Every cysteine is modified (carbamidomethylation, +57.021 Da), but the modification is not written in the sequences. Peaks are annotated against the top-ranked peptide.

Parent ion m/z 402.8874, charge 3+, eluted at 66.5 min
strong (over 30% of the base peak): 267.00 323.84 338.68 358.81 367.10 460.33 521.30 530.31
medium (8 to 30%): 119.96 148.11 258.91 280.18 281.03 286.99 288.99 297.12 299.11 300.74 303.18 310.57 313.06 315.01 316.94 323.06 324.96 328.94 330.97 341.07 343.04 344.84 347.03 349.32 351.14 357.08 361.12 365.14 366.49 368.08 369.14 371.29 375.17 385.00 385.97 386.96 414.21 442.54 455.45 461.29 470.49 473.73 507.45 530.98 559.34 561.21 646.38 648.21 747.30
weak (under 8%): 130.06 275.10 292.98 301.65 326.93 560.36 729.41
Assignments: 148.11 -> y1 +E | 460.33 -> y4 +KAL | 559.34 -> y5 +V | 280.18 -> y5^2+ | 646.38 -> y6 +S | 323.84 -> y6^2+ | 414.21 -> b4 | 561.21 -> b5 +F | 648.21 -> b6 +S | 747.30 -> b7 +V | 473.73 -> b9^2+ +KA | 530.31 -> b10^2+ +L | 130.06 -> y1-18 | 729.41 -> b7-18 | 521.30 -> b10-18^2+ | 119.96 -> immonium F | 461.29 -> y4 isotope | 560.36 -> y5 isotope
Proposed peptides:
1. DRAAFSVKALE [0.99]
Explained intensity: 36%
Backbone bonds with an ion: 6 of 10
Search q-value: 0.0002
Taxon: Schizosaccharomyces pombe
Neutral mass: 1205.640 Da

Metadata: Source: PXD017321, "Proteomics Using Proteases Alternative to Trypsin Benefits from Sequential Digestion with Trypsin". The biological material was derived from Schizosaccharomyces pombe OY26. Conditions of this sample: strain: oy26; material: whole cell lysate; extract: in-gel digest with AspN. Protease used: Asp-N. The spectra come from LTQ Orbitrap Elite, and fragmentation was by CID. Expect fragment mass errors of up to 0.5 m/z.